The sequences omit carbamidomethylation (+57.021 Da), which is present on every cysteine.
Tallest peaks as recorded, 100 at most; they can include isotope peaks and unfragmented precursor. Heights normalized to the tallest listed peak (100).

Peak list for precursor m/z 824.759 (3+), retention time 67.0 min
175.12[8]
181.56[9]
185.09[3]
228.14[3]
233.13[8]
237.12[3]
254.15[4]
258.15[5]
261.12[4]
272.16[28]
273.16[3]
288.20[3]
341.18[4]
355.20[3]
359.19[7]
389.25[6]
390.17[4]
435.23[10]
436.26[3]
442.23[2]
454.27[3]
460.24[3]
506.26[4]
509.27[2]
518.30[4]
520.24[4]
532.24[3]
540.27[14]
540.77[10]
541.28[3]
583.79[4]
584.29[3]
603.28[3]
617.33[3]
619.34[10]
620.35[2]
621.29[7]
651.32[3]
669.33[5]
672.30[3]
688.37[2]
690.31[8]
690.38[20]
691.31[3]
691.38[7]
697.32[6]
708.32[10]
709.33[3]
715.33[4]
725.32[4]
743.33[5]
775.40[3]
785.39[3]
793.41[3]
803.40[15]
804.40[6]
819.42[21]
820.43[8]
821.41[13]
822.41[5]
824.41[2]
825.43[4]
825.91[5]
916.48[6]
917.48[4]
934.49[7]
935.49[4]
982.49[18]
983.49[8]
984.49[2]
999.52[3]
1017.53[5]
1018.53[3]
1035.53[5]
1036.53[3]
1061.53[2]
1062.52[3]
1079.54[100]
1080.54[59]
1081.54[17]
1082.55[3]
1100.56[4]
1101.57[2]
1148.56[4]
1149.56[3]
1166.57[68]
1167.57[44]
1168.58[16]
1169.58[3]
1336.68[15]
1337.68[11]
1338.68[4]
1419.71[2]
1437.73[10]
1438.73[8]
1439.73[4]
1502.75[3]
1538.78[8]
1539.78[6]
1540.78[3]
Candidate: TK(ac)YADSILTTK(ac)SPYEATETIR [good, 90%]
PTMs: acetylation on K2 and acetylation on K11
Molecular formula: C109H174N26O39
Monoisotopic mass: 2471.2432 Da
Share of listed intensity explained: 90%
Protein match: Suppressor of yeast profilin deletion (SYP1, P25623)
Protein positions: 6-26
Species: Saccharomyces cerevisiae
Neutral mass: 2471.255 Da
Stretches of unproven order: T1-K2
Fragment matches: y1 +R at 175.12, y2 +I at 288.20, y3 +T at 389.25, y4 +E at 518.30, y5 +T at 619.34, y6 +A at 690.38, y7 +E at 819.42, y8 +Y at 982.49, y9 +P at 1079.54, y9++ at 540.27, y10 +S at 1166.57, y10++ at 583.79, y11 +K(ac) at 1336.68, y12 +T at 1437.73, y13 +T at 1538.78, b2 +TK(ac) at 272.16, b3 +Y at 435.23, b4 +A at 506.26, b5 +D at 621.29, b6 +S at 708.32, b7 +I at 821.41, b8 +L at 934.49, b9 +T at 1035.53, y9-H2O at 1061.53, y9-NH3 at 1062.52, y10-H2O at 1148.56, y12-H2O at 1419.71, b2-H2O at 254.15, b5-H2O at 603.28, b6-H2O at 690.31, b7-H2O at 803.40, b8-H2O at 916.48, b9-H2O at 1017.53, b9-H2O++ at 509.27, b12-H2O++ at 688.37, a7 at 793.41, SP internal at 185.09, PY-CO internal at 233.13, K(ac)S internal at 258.15, PY internal at 261.12, TK(ac)S-H2O internal at 341.18, K(ac)SP internal at 355.20, TK(ac)S internal at 359.19, PYE internal at 390.17, TTK(ac)S internal at 460.24, K(ac)YAD internal at 520.24, b2 M+1 at 273.16, y9++ M+1 at 540.77, y9++ M+2 at 541.28, y10++ M+1 at 584.29, y5 M+1 at 620.35, b6-H2O M+1 at 691.31, y6 M+1 at 691.38, b6 M+1 at 709.33, b7-H2O M+1 at 804.40, y7 M+1 at 820.43, b7 M+1 at 822.41, b8-H2O M+1 at 917.48, b8 M+1 at 935.49, y8 M+1 at 983.49, y8 M+2 at 984.49, b9-H2O M+1 at 1018.53, b9 M+1 at 1036.53, y9 M+1 at 1080.54, y9 M+2 at 1081.54, y9 M+3 at 1082.55, y10-H2O M+1 at 1149.56, y10 M+1 at 1167.57, y10 M+2 at 1168.58, y10 M+3 at 1169.58, y11 M+1 at 1337.68, y11 M+2 at 1338.68, y12 M+1 at 1438.73, y12 M+2 at 1439.73, y13 M+1 at 1539.78, y13 M+2 at 1540.78

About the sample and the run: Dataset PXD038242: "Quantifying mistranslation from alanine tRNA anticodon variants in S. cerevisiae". In terms of species, the sample is from Saccharomyces cerevisiae. Bead-beating lysis, reduction/alkylation, LysC digestion (or Sulfo-NHS acetylation plus trypsin for Lys variants), C18 stage-tip desalting; C18 nanoLC 95-min gradient, Orbitrap Eclipse data-dependent HCD MS/MS. Experimental condition: material: cells; medium: medium lacking leucine and uracil. For digestion, trypsin was used. Tandem mass spectra were obtained on Orbitrap Eclipse by means of HCD fragmentation.